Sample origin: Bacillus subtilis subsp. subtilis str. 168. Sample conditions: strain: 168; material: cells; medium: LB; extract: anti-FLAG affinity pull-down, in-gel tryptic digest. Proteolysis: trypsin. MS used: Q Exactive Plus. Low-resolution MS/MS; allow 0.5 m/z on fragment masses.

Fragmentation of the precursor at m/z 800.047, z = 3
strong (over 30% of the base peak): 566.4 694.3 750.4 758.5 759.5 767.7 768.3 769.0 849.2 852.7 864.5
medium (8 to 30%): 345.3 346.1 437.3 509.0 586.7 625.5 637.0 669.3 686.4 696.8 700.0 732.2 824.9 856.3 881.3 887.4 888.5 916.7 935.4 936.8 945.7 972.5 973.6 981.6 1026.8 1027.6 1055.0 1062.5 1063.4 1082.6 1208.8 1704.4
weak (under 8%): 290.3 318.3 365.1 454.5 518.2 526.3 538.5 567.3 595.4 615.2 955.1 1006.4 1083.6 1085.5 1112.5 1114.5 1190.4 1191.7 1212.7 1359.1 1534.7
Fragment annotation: 290.3 (y2) | 437.3 (y3) | 566.4 (y4) | 694.3 (y5) | 864.5 (y7) | 935.4 (y8) | 1006.4 (y9) | 669.3 (y12 2+) | 824.9 (y15 2+) | 881.3 (y16 2+) | 945.7 (y17 2+) | 1026.8 (y18 2+) | 750.4 (b6) | 849.2 (b7) | 1062.5 (b9) | 696.8 (b12 2+) | 1534.7 (b14) | 767.7 (b14 2+) | 852.7 (b16 2+) | 981.6 (b18 2+) | 1055.0 (b19 2+) | 1112.5 (b20 2+) | 972.5 (b18-H2O 2+) | 318.3 (a3) | 732.2 (b13 2+ or b6-H2O) | 567.3 (y4 isotope) | 1063.4 (b9 isotope)
Proposed sequence: [+26.0157]-DGFYQIVNVQSDAAAVQEFDR, 85%
PTMs: an acetaldehyde adduct on the N-terminus; Bond coverage: 14 of 20; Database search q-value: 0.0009; Precursor neutral mass: 2397.119 Da